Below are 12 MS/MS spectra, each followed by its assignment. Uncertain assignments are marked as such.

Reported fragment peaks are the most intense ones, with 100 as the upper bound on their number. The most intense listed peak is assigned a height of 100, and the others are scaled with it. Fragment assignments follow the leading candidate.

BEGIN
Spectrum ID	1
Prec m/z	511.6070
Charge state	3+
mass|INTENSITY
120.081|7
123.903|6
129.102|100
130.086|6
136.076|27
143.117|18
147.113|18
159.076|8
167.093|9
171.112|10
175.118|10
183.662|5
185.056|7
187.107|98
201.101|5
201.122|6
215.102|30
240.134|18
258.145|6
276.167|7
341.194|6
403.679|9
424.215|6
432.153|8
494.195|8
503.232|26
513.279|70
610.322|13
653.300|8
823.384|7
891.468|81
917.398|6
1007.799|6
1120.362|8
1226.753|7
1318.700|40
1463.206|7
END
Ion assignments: 147.11 -> y1; 341.19 -> y3; 891.47 -> y8; 610.32 -> y11++; 1318.70 -> y12; 215.10 -> b2; 129.10 -> y1-H2O; 130.09 -> y1-NH3; 187.11 -> a2; 143.12 -> int(VA-CO); 171.11 -> int(VA); 240.13 -> int(EK-H2O); 258.15 -> int(EK)
Peptide: DVVAEKPAE[Carbamidomethyl]PVHGK
Estimated confidence: very low
Next best: none close
Neutral mass: 1531.799 Da

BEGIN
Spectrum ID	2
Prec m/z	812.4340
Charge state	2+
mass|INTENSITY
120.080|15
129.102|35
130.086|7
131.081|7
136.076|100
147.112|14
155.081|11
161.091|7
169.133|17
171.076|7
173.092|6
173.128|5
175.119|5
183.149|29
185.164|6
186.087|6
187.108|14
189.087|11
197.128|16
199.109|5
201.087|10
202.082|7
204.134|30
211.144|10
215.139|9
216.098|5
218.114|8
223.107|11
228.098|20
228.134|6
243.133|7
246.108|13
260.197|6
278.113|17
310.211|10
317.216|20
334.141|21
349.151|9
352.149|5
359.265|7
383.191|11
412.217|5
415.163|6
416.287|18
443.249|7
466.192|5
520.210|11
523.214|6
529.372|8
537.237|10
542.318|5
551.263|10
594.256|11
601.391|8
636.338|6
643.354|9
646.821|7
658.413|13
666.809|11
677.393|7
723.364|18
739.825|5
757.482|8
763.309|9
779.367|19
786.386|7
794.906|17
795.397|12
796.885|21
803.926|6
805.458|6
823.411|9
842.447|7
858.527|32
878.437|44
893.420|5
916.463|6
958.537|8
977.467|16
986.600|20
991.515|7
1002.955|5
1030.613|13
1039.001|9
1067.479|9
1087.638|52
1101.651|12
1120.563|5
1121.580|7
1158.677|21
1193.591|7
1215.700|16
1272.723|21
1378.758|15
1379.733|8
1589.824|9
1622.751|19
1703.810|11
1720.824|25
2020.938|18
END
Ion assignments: 147.11 -> y1; 260.20 -> y2; 359.27 -> y3; 658.41 -> y5; 757.48 -> y6; 858.53 -> y7; 986.60 -> y8; 1087.64 -> y9; 1158.68 -> y10; 1272.72 -> y11; 189.09 -> b2; 352.15 -> b3; 466.19 -> b4; 537.24 -> b5; 129.10 -> y1-H2O; 130.09 -> y1-NH3; 171.08 -> b2-H2O; 334.14 -> b3-H2O; 520.21 -> b5-NH3; 161.09 -> a2; 803.93 -> prec-NH3++; 349.15 -> int(YNA); 136.08 -> Y immonium
Peptide: TSYNATQTVE[Carbamidomethyl]IVLK
Estimated confidence: very low
Next best: TSYNATQTVEIVLK[Carbamidomethyl] (very low)
Neutral mass: 1622.853 Da

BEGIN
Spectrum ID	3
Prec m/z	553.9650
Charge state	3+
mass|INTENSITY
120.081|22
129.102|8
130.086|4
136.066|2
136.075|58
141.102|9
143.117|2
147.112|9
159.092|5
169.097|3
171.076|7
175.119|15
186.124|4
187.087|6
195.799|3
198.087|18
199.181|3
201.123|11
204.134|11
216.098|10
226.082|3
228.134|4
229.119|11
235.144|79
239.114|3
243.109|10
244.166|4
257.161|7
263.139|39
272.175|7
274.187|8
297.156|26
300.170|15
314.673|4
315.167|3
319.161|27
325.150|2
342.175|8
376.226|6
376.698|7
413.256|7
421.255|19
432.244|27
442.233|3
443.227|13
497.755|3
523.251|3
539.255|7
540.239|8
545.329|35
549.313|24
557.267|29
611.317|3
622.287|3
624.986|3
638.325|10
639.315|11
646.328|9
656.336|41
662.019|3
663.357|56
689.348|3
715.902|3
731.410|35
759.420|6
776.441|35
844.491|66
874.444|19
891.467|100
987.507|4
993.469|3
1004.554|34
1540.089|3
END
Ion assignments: 175.12 -> y1; 274.19 -> y2; 421.26 -> y3; 549.31 -> y4; 663.36 -> y5; 776.44 -> y6; 891.47 -> y7; 1004.55 -> y8; 216.10 -> b2; 315.17 -> b3; 443.23 -> b4; 557.27 -> b5; 656.34 -> b6; 257.16 -> y2-NH3; 646.33 -> y5-NH3; 759.42 -> y6-NH3; 874.44 -> y7-NH3; 198.09 -> b2-H2O; 297.16 -> b3-H2O; 539.26 -> b5-H2O; 540.24 -> b5-NH3; 638.33 -> b6-H2O; 639.32 -> b6-NH3; 201.12 -> int(TV); 228.13 -> int(VQ); 229.12 -> int(LD); 243.11 -> int(QN); 342.18 -> int(VQN); 442.23 -> int(NVLD); 120.08 -> F immonium
Peptide: [Carbamidomethyl]-GTVQNVLDLNQFVR
Estimated confidence: moderate
Next best: none close
Neutral mass: 1658.873 Da

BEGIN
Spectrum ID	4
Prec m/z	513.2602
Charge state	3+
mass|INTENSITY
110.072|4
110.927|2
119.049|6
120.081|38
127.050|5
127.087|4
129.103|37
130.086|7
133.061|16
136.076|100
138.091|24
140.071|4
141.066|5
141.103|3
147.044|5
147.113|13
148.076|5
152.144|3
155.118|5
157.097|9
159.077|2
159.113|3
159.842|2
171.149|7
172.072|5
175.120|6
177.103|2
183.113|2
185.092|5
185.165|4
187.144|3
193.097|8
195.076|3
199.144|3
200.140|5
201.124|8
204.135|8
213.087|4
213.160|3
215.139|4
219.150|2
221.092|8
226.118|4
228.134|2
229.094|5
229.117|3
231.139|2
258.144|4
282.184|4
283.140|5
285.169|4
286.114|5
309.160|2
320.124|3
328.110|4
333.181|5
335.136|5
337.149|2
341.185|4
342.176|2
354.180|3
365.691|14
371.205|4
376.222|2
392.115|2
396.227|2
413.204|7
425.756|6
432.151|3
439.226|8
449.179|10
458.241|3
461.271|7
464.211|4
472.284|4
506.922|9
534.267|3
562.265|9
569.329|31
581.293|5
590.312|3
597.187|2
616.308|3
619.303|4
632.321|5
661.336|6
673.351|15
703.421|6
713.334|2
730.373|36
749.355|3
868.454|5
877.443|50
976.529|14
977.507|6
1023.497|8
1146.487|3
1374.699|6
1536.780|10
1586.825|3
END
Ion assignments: 147.11 -> y1; 333.18 -> y2; 461.27 -> y3; 231.14 -> y3++; 673.35 -> y5; 730.37 -> y6; 365.69 -> y6++; 877.44 -> y7; 439.23 -> y7++; 976.53 -> y8; 1374.70 -> y12; 221.09 -> b2; 335.14 -> b3; 449.18 -> b4; 562.27 -> b5; 661.34 -> b6; 129.10 -> y1-H2O; 130.09 -> y1-NH3; 432.15 -> b4-NH3; 193.10 -> a2; 534.27 -> a5; 172.07 -> int(GN); 185.09 -> int(PD-CO); 185.17 -> int(IV-CO); 200.14 -> int(NI-CO); 213.09 -> int(PD); 213.16 -> int(IV); 228.13 -> int(NI); 229.09 -> int(NN); 286.11 -> int(GNN); 341.19 -> int(PDK); 342.18 -> int(NNI); 120.08 -> F immonium; 136.08 -> Y immonium
Peptide: YGNNIVFGPDKE[Carbamidomethyl]K
Estimated confidence: low
Next best: YGNNIVFGPDK[Carbamidomethyl]EK (very low)
Neutral mass: 1536.759 Da

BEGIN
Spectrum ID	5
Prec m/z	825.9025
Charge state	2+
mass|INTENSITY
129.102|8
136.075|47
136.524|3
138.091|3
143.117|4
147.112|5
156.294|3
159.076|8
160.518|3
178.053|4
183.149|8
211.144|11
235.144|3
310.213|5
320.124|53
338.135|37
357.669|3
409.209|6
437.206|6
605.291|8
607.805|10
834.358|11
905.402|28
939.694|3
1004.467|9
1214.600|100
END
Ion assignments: 147.11 -> y1; 605.29 -> y5; 834.36 -> y7; 905.40 -> y8; 1004.47 -> y9; 1214.60 -> y11; 607.81 -> y11++; 338.14 -> b3; 437.21 -> b4; 129.10 -> y1-H2O; 320.12 -> b3-H2O; 409.21 -> a4; 159.08 -> int(SA); 183.15 -> int(PL-CO); 211.14 -> int(PL); 310.21 -> int(VPL); 136.08 -> Y immonium
Peptide: SSYVPLVANDSAE[Carbamidomethyl]NK
Estimated confidence: moderate
Next best: none close
Neutral mass: 1649.790 Da

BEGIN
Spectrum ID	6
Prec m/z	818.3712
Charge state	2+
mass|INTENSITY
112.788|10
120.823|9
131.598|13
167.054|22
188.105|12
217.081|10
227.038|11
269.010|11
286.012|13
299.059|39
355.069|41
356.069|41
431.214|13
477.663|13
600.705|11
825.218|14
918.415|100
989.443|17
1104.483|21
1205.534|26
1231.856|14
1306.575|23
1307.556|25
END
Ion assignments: 918.42 -> y7; 989.44 -> y8; 1104.48 -> y9; 1205.53 -> y10; 1306.58 -> y11; 217.08 -> b2; 431.21 -> b4
Peptide: TDITTDAPETTEE[Carbamidomethyl]R
Estimated confidence: very low
Next best: TDITTDAPETTE[Carbamidomethyl]ER (very low); TDITTDAPE[Carbamidomethyl]TTEER (very low)
Neutral mass: 1634.728 Da

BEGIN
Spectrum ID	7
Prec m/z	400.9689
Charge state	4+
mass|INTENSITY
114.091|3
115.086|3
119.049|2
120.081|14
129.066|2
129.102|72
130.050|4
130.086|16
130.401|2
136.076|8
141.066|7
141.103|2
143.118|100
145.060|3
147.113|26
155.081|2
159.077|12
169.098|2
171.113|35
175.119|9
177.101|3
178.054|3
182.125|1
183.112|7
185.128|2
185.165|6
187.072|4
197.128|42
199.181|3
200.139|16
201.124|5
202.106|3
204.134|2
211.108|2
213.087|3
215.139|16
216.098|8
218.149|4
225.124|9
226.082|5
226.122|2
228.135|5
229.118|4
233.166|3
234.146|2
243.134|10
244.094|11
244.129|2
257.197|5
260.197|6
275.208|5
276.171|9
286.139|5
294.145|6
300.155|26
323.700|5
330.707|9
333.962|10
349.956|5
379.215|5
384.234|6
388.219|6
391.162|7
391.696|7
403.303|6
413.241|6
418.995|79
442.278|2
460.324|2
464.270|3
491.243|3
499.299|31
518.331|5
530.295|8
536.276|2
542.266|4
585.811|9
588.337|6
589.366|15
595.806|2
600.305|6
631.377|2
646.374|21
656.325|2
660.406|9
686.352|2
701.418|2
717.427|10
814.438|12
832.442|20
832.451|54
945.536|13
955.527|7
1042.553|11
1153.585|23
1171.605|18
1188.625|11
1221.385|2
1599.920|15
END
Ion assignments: 147.11 -> y1; 275.21 -> y2; 403.30 -> y3; 518.33 -> y4; 589.37 -> y5; 197.13 -> y5+++; 660.41 -> y6; 330.71 -> y6++; 832.45 -> y7; 945.54 -> y8; 530.30 -> y9++; 1188.63 -> y10; 171.11 -> b2; 300.16 -> b3; 413.24 -> b4; 656.33 -> b6; 129.10 -> y1-H2O; 130.09 -> y1-NH3; 257.20 -> y2-H2O; 814.44 -> y7-H2O; 464.27 -> y8-H2O++; 1042.55 -> y9-NH3; 1171.61 -> y10-NH3; 585.81 -> y10-H2O++; 143.12 -> a2; 159.08 -> int(AD-CO); 187.07 -> int(AD); 200.14 -> int(NI-CO); 215.14 -> int(IE-CO); 216.10 -> int(EN-CO); 225.12 -> int(IE-H2O); 226.08 -> int(EN-H2O); 228.14 -> int(NI); 243.13 -> int(IE); 244.09 -> int(EN); 244.13 -> int(DK); 286.14 -> int(ID[Carbamidomethyl])
Peptide: GIELENID[Carbamidomethyl]AADKKK
Estimated confidence: moderate
Next best: none close
Neutral mass: 1599.846 Da

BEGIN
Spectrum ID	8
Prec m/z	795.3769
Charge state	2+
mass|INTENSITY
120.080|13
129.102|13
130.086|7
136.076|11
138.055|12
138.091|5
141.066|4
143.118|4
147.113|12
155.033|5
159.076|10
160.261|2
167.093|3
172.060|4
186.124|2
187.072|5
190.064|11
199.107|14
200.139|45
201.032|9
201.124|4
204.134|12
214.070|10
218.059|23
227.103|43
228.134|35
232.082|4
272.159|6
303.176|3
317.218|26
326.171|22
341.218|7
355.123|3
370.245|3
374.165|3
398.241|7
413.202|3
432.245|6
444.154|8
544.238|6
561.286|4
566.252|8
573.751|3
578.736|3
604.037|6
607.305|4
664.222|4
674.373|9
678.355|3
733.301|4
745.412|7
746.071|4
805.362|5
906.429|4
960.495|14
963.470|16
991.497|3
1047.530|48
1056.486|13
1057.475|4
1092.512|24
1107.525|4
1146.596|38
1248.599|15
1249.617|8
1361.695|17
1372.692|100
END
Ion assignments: none made
Peptide: no peptide assigned
Neutral mass: 1588.739 Da

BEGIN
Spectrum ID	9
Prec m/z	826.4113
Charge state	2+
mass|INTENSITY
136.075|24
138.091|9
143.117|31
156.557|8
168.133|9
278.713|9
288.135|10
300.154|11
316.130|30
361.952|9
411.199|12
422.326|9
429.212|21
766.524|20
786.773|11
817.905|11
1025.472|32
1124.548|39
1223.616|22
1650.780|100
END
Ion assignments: 1025.47 -> y9; 1124.55 -> y10; 1223.62 -> y11; 316.13 -> b2; 429.21 -> b3; 411.20 -> b3-H2O; 288.14 -> a2; 817.91 -> prec-NH3++
Peptide: EWIVVDAEGH[Carbamidomethyl]NLGR
Estimated confidence: very low
Next best: EWIVVD[Carbamidomethyl]AEGHNLGR (very low); EWIVVDAE[Carbamidomethyl]GHNLGR (very low)
Neutral mass: 1650.808 Da

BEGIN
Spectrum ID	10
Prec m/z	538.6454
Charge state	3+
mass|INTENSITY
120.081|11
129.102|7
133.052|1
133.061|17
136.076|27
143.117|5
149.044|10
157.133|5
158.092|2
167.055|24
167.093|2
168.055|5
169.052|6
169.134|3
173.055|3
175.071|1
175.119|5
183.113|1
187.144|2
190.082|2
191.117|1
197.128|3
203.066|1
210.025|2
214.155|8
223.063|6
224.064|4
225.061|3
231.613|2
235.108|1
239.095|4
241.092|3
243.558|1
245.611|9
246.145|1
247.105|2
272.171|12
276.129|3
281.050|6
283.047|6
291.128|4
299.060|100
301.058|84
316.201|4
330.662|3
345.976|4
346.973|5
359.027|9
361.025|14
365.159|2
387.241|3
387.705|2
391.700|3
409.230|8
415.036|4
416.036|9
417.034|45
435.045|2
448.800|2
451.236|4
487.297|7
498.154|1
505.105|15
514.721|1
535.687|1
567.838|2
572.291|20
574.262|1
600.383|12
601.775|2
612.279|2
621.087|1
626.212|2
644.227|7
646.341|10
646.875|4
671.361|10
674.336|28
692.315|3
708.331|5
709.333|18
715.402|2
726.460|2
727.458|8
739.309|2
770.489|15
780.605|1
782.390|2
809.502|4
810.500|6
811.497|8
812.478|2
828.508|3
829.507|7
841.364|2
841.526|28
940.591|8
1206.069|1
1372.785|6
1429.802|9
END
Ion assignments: 175.12 -> y1; 487.30 -> y4; 600.38 -> y5; 770.49 -> y7; 841.53 -> y8; 940.59 -> y9; 567.84 -> y10++; 646.88 -> y12++; 1429.80 -> y13; 715.40 -> y13++; 674.34 -> b6; 451.24 -> b9++; 158.09 -> y1-NH3; 157.13 -> a2; 646.34 -> a6
Peptide: ALHGTH[Carbamidomethyl]VAGIIAQIR
Estimated confidence: high
Next best: none close
PTMs: carbamidomethylation on H6 | Molecular formula: C71H120N24O19 | Monoisotopic mass: 1612.9162 Da | Matched intensity: 18% | From protein: Subtilase family protein (SAMN05444388_101751, A0A1M5H8U8) | Protein's organism: Flavobacterium johnsoniae | Neutral mass: 1612.914 Da | Stretches of unproven order: A1-L2, G4-T5, A12-I14

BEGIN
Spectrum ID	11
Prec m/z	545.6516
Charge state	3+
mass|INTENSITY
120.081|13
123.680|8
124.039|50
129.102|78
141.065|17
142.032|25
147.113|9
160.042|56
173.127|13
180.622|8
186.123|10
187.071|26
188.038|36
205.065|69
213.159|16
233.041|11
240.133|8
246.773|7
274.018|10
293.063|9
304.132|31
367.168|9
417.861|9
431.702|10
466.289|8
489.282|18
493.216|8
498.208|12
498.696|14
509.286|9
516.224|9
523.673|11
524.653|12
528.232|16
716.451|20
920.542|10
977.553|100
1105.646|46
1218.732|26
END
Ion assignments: 147.11 -> y1; 509.29 -> y4; 977.55 -> y9; 489.28 -> y9++; 1105.65 -> y10; 1218.73 -> y11; 205.07 -> b2; 304.13 -> b3; 129.10 -> y1-H2O; 141.07 -> b2-CH4SO; 240.13 -> b3-CH4SO
Peptide: GM[Oxidation]VIIKPGSVKPH[Carbamidomethyl]AK
Estimated confidence: moderate
Next best: none close
Neutral mass: 1633.933 Da

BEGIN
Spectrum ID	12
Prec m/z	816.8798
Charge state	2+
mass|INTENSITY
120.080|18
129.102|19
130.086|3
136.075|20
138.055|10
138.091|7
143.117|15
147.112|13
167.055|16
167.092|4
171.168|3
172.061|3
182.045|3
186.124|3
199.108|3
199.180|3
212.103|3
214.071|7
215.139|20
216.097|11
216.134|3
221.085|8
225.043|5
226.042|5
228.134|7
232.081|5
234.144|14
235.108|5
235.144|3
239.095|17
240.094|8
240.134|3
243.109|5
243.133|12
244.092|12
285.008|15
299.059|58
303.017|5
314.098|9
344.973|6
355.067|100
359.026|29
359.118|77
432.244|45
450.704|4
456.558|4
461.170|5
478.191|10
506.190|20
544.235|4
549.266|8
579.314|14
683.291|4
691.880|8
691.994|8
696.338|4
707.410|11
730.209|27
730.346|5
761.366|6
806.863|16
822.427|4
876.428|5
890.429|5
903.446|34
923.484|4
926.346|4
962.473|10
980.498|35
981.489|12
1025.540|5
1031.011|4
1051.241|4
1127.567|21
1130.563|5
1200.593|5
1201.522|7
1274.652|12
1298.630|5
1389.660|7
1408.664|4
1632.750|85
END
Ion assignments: 147.11 -> y1; 234.14 -> y2; 432.24 -> y4; 579.31 -> y5; 707.41 -> y6; 822.43 -> y7; 923.48 -> y8; 980.50 -> y9; 1127.57 -> y10; 1274.65 -> y11; 1389.66 -> y12; 244.09 -> b2; 359.12 -> b3; 506.19 -> b4; 926.35 -> b8; 1201.52 -> b10; 129.10 -> y1-H2O; 130.09 -> y1-NH3; 216.13 -> y2-H2O; 216.10 -> a2; 478.19 -> a4; 1632.75 -> prec; 120.08 -> F immonium
Peptide: [Carbamidomethyl]-ADDFFGTDKFPTSK
Estimated confidence: low
Next best: AD[Carbamidomethyl]DFFGTDKFPTSK (very low)
Neutral mass: 1631.745 Da

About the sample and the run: Derived from Flavobacterium johnsoniae. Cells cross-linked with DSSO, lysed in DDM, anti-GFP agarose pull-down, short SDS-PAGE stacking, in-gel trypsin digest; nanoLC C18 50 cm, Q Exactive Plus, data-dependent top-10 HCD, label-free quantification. Protein digestion was performed with trypsin. Recorded on Q Exactive Plus. Processing: isotope clusters collapsed and converted to charge 1; other peaks left as measured.